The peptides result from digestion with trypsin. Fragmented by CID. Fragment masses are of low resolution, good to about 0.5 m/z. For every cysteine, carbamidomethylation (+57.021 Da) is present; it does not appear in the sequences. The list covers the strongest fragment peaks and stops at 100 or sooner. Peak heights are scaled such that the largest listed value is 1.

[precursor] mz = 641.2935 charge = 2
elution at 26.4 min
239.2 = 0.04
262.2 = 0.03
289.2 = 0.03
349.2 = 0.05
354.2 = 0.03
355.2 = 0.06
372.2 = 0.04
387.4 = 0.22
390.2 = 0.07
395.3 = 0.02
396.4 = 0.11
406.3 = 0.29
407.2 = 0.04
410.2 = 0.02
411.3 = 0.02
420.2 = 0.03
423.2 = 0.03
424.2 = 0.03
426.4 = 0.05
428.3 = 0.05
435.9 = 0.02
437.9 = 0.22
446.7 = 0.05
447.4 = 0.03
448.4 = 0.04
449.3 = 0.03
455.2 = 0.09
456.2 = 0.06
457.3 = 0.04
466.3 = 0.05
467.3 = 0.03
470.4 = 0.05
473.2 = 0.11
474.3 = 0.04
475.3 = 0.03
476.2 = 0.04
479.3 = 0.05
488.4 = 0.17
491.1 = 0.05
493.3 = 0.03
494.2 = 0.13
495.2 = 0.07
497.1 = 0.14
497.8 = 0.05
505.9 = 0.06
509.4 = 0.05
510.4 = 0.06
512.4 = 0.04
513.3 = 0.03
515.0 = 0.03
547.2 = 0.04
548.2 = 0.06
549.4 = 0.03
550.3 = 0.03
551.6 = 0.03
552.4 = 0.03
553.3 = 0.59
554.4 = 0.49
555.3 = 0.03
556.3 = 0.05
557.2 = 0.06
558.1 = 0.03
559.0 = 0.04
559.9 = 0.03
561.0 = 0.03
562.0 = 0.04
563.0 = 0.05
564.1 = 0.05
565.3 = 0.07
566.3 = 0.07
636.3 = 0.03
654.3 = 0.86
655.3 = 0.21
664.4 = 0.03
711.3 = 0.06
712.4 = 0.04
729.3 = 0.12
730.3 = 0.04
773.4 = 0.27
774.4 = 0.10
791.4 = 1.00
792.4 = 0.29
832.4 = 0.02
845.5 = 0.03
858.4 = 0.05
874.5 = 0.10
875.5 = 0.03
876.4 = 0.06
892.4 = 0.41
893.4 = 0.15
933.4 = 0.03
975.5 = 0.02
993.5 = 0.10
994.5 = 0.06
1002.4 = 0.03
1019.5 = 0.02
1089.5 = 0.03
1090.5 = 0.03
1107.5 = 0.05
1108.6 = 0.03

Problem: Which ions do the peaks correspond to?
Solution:
262.2 y2
349.2 y3
406.3 y4
553.3 y5
654.3 y6
791.4 y7
396.4 y7++
892.4 y8
993.5 y9
289.2 b3
390.2 b4
729.3 b7
876.4 b8
933.4 b9
636.3 y6-H2O
773.4 y7-H2O
387.4 y7-H2O++
874.5 y8-H2O
437.9 y8-H2O++
975.5 y9-H2O
488.4 y9-H2O++
372.2 b4-H2O
473.2 b5-H2O
711.3 b7-H2O
858.4 b8-H2O
407.2 y4 13C
655.3 y6 13C
730.3 b7 13C
792.4 y7 13C
893.4 y8 13C
994.5 y9 13C

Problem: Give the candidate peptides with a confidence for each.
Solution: SSNTTHTFGSSR
Certainty: 99%

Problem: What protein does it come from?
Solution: AgmX/PglI C-terminal domain-containing protein (Bd1476, Q6MMZ3, Bdellovibrio bacteriovorus), residues 22 to 33.

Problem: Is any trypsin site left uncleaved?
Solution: There are none.

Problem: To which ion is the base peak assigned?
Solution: The peak at m/z 791.4 belongs to y7, i.e. the last 7 residues (HTFGSSR), charge 1+.

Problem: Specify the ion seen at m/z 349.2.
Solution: The peak at m/z 349.2 belongs to y3, i.e. the last 3 residues (SSR), charge 1+.